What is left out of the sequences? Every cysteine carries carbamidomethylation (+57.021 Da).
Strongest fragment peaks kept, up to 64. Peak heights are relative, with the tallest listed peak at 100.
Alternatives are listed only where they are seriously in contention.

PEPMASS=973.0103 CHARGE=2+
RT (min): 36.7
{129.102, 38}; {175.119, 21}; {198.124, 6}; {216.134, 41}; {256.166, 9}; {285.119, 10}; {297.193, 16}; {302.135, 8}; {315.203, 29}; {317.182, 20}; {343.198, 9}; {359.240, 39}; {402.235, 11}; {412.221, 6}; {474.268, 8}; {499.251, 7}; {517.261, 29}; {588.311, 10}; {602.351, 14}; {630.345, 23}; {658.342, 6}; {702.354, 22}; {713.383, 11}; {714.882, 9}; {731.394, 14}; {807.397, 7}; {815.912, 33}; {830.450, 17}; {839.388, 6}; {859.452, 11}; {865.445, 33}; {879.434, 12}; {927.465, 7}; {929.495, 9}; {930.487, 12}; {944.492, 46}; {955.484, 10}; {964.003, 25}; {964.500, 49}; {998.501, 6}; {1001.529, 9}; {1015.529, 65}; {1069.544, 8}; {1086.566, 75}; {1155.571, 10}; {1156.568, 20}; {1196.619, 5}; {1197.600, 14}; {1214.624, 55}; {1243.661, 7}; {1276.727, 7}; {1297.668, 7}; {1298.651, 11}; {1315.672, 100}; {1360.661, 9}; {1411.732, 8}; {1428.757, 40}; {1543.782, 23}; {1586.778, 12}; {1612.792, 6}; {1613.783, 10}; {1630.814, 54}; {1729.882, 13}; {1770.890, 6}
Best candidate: SKVSDLTQAANKNNDALR (prob. 0.99)
Calculated mass: 1944.0025 Da | Mass error: +1.8 ppm | Share of listed intensity explained: 88% | Protein: Desmin (DES, P17661) | Residues: 298-315 | Precursor neutral mass: 1944.006 Da
Matched peaks: 175.119 y1; 198.124 b2-H2O; 216.134 b2; 297.193 b3-H2O; 302.135 int. VSD; 315.203 b3; 343.198 int. LTQ; 359.240 y3; 402.235 b4; 474.268 y4; 499.251 b5-H2O; 517.261 b5; 588.311 y5; 602.351 a6; 630.345 b6; 658.342 y12 2+; 702.354 y6; 713.383 b7-H2O; 714.882 y13 2+; 731.394 b7; 807.397 y15-NH3 2+; 815.912 y15 2+; 830.450 y7; 859.452 b8; 865.445 y16 2+; 927.465 y8-NH3; 929.495 y17 2+; 930.487 b9; 944.492 y8; 964.003 parent-H2O 2+; 964.500 parent-NH3 2+; 998.501 y9-NH3; 1001.529 b10; 1015.529 y9; 1069.544 y10-NH3; 1086.566 y10; 1196.619 y11-H2O; 1197.600 y11-NH3; 1214.624 y11; 1243.661 b12; 1297.668 y12-H2O; 1298.651 y12-NH3; 1315.672 y12; 1411.732 y13-NH3; 1428.757 y13; 1543.782 y14; 1586.778 b15; 1612.792 y15-H2O; 1613.783 y15-NH3; 1630.814 y15; 1729.882 y16; 1770.890 b17

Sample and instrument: Origin (species): Homo sapiens. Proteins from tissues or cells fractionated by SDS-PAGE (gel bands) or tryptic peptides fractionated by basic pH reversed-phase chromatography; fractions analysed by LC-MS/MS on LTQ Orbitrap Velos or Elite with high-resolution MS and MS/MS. Recorded for this sample: clinical group: histologically normal; time: fetal; material: gut; extract: basic reversed-phase peptide fractionation; method: basic reversed-phase fractionation, LTQ Orbitrap Elite; fraction: 14. Digestion protease: trypsin. The technique used to fragment the peptides was HCD.